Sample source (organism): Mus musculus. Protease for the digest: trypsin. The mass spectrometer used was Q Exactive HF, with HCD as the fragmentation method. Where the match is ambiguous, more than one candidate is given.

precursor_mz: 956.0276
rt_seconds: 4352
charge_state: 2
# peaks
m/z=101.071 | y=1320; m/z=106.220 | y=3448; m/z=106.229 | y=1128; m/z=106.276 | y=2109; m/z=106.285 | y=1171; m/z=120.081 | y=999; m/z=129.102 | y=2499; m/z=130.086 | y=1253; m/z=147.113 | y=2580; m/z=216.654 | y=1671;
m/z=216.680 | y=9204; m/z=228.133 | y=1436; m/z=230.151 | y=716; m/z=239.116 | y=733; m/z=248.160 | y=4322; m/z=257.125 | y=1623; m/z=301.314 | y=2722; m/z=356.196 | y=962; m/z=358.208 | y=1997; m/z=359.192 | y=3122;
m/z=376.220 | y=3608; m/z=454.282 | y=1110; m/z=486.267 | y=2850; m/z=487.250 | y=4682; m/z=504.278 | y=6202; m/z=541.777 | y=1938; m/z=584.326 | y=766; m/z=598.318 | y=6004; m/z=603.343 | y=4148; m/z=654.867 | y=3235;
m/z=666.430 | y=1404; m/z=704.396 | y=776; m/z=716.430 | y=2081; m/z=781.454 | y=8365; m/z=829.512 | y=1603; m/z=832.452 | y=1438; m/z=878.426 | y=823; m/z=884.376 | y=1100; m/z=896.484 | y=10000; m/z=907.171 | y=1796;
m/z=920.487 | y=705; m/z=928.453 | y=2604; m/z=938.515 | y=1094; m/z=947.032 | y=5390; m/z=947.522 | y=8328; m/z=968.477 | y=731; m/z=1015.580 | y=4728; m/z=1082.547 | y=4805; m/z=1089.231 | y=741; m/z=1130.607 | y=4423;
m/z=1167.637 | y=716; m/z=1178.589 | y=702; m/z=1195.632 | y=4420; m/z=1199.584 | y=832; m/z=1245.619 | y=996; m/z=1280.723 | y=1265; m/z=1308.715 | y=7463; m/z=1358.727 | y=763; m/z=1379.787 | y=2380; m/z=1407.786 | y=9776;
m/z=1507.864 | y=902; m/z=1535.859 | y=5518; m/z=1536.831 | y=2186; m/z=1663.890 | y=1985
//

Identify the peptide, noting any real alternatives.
{"PVTRVLDDGELLVQQTK": "almost certain, 99%"}

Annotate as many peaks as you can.
896.484 (b8); 1407.786 (b13); 781.454 (b7); 947.522 (p-NH3++); 1308.715 (b12); 504.278 (y4); 598.318 (b11++); 1535.859 (b14); 947.032 (p-H2O++); 1082.547 (b10); 1015.580 (y9); 487.250 (y4-NH3); 1130.607 (y10); 1195.632 (b11); 248.160 (y2); 603.343 (y5); 376.220 (y3); 654.867 (b12++); 359.192 (y3-NH3); 486.267 (y4-H2O); 147.113 (y1); 129.102 (y1-H2O); 1379.787 (a13); 716.430 (y6); 358.208 (y3-H2O); 1663.890 (b15); 541.777 (b10++); 257.125 (QQ internal); 829.512 (y7); 832.452 (b15++); 228.133 (VQ internal); 666.430 (b6); 101.071 (Q immonium); 1280.723 (a12); 130.086 (y1-NH3); 454.282 (b4); 1245.619 (y11); 704.396 (b13++); 1358.727 (y12); 1167.637 (a11); 230.151 (y2-H2O)

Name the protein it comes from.
Vesicle-fusing ATPase (Nsf, P46460), residues 513 to 529.

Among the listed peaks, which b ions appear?
b4, b6, b7, b8, b10, b11, b12, b13, b14 and b15.

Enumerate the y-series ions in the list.
y1, y2, y3, y4, y5, y6, y7, y9, y10, y11 and y12.

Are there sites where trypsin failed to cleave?
1, on the C-terminal side of R4.